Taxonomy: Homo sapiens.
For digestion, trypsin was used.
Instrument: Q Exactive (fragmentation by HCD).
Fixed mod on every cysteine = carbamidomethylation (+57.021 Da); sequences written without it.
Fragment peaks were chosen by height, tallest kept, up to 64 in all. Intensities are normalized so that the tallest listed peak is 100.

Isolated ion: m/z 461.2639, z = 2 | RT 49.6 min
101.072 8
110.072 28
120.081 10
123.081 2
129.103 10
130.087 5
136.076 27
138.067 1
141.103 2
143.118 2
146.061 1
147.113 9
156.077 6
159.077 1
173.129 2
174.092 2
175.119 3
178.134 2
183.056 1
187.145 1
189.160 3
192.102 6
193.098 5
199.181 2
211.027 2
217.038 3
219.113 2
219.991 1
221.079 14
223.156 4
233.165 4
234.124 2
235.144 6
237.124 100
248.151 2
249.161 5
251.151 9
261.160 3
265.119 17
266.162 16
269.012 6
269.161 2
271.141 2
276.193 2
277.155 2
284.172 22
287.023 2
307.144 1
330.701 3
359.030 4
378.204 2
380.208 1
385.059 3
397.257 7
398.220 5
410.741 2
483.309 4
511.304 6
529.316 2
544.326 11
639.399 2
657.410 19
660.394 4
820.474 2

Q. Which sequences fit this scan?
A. TYLFLHK
Confidence: 99%

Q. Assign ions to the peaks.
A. 110.072: Imm-H; 120.081: Imm-F; 129.103: y1-H2O; 130.087: y1-NH3; 136.076: Imm-Y; 147.113: y1; 223.156: internal LH-CO; 233.165: internal LF-CO; 237.124: a2; 249.161: internal YL-CO; 251.151: internal LH; 261.160: internal LF; 265.119: b2; 266.162: y2-H2O; 277.155: internal YL; 284.172: y2; 378.204: b3; 397.257: y3; 398.220: internal FLH; 410.741: y6(2+); 511.304: internal LFLH; 544.326: y4; 657.410: y5; 820.474: y6